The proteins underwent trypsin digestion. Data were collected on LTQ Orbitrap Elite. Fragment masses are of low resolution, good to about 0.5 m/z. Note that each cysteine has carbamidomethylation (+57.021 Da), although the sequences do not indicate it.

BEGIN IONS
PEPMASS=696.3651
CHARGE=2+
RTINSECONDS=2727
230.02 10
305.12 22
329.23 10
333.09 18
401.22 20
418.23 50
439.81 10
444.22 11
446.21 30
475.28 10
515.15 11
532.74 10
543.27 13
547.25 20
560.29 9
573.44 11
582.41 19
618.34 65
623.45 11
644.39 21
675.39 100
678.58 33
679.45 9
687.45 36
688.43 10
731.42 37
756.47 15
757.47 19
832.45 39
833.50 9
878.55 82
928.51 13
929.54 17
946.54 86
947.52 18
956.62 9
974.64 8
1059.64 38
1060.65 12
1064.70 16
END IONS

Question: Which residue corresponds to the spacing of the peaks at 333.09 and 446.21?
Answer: It works out to 113.12, which fits leucine or isoleucine (L/I) (residue mass 113.08).

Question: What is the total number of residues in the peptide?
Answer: Residue count: 14.

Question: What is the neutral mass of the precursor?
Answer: (m/z − 1.00728) × 2 = 1390.716 Da.

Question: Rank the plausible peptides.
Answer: AGGFLNTLAEAEAK
Reliability: 90%

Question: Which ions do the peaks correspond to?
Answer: a4 at 305.12, y3-H2O at 329.23, b4 at 333.09, y4-NH3 at 401.22, y4 at 418.23, b5 at 446.21, b6-NH3 at 543.27, y5 at 547.25, b6 at 560.29, y6 at 618.34, b7-NH3 at 644.39, p-H2O²⁺ at 687.45, y7 at 731.42, b8-H2O at 756.47, b8-NH3 at 757.47, y8 at 832.45, y8 13C at 833.50, y9-H2O at 928.51, y9-NH3 at 929.54, y9 at 946.54, y9 13C at 947.52, b10 at 974.64, y10 at 1059.64, y10 13C at 1060.65

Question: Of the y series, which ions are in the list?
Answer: y4, y5, y6, y7, y8, y9 and y10.